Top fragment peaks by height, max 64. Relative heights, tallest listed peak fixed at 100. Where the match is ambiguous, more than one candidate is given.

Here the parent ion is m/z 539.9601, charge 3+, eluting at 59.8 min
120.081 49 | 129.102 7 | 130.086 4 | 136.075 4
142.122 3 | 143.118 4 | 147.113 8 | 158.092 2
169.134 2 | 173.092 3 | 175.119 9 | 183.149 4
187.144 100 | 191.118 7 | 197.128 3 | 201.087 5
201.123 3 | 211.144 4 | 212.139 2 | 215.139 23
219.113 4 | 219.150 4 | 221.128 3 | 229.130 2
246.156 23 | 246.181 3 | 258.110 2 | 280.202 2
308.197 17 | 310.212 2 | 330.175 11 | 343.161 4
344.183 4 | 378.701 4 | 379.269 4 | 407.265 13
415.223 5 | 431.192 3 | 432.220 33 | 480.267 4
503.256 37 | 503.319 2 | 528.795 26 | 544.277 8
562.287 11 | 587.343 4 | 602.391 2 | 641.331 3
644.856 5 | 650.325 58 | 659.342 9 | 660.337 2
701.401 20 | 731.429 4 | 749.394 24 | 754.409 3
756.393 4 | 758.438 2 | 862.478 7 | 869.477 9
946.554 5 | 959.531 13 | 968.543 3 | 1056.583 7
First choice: TLEAFPPIVFAGEAR
Assignment confidence: 0.65
Alternative assignments: TIEAFPPIVFAGEAR (0.35)
Mass alone cannot separate the I and L versions.
Assigned peaks for the first candidate:
175.119 → y1+
246.156 → y2+
432.220 → y4+
503.256 → y5+
650.325 → y6+
749.394 → y7+
862.478 → y8+
959.531 → y9+
480.267 → y9++
1056.583 → y10+
528.795 → y10++
215.139 → b2+
344.183 → b3+
415.223 → b4+
562.287 → b5+
659.342 → b6+
756.393 → b7+
869.477 → b8+
968.543 → b9+
158.092 → y1-NH3+
229.130 → y2-NH3+
197.128 → b2-H2O+
544.277 → b5-H2O+
641.331 → b6-H2O+
187.144 → a2+
173.092 → int EA-CO
183.149 → int PI-CO
191.118 → int AF-CO
201.087 → int EA
211.144 → int PI
219.113 → int AF
258.110 → int AGE
308.197 → int PPI
310.212 → int PIV
407.265 → int PPIV
120.081 → immonium F

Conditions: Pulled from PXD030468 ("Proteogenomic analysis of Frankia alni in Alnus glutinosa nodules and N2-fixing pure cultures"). Pellets lysed in LDS buffer with bead-beating, short SDS-PAGE, single-band in-gel reduction, iodoacetamide alkylation and trypsin digestion. NanoLC C18 60 min gradient on a Q Exactive HF, Top20 data-dependent acquisition, spectral counting. Sample conditions: organism: Frankia alni; strain: ACN14a. Proteolysis: trypsin. Note that the instrument was Q Exactive HF.